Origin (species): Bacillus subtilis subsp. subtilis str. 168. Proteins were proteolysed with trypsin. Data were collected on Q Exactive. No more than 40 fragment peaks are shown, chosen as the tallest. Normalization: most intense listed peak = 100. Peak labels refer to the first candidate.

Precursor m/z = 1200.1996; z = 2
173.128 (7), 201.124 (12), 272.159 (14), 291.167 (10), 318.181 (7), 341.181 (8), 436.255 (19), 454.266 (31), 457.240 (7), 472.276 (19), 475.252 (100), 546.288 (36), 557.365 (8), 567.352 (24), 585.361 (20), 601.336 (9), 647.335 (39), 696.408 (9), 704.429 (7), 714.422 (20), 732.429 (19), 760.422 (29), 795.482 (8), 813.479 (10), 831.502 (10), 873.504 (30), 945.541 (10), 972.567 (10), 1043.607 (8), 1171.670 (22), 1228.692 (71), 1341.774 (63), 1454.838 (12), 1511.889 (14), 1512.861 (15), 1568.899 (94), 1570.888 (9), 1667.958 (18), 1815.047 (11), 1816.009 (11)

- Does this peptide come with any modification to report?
  None.

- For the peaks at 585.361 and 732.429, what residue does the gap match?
  The two peaks differ by 147.068; this matches phenylalanine (F), residue mass 147.068.

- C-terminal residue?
  That is lysine (K).

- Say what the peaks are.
  m/z 173.128: a_2
m/z 201.124: b_2
m/z 272.159: internal LTG
m/z 291.167: y_3
m/z 318.181: internal GLF
m/z 454.266: b_5-H2O
m/z 457.240: y_5-H2O
m/z 472.276: b_5
m/z 475.252: y_5
m/z 546.288: y_6
m/z 557.365: a_6
m/z 567.352: b_6-H2O
m/z 585.361: b_6
m/z 647.335: y_7
m/z 704.429: a_7
m/z 714.422: b_7-H2O
m/z 732.429: b_7
m/z 760.422: y_8
m/z 813.479: b_8-H2O
m/z 831.502: b_8
m/z 873.504: y_9
m/z 945.541: b_10
m/z 972.567: y_10
m/z 1043.607: y_11
m/z 1171.670: y_13
m/z 1228.692: y_14
m/z 1341.774: y_15
m/z 1511.889: y_17
m/z 1568.899: y_18
m/z 1667.958: y_19
m/z 1815.047: y_20

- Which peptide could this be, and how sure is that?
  {"SLLTGLFVGGIIGGAAVLLTAPSSGK": "near certain, 99%"}

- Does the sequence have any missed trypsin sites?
  None present.

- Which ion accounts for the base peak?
  For m/z 475.252, the assignment is y_5: the last 5 residues (PSSGK), charge 1+.

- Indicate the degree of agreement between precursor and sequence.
  Expected m/z 1200.1990; deviation +0.5 ppm.

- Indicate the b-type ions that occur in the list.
  b2, b5, b6, b7, b8 and b10.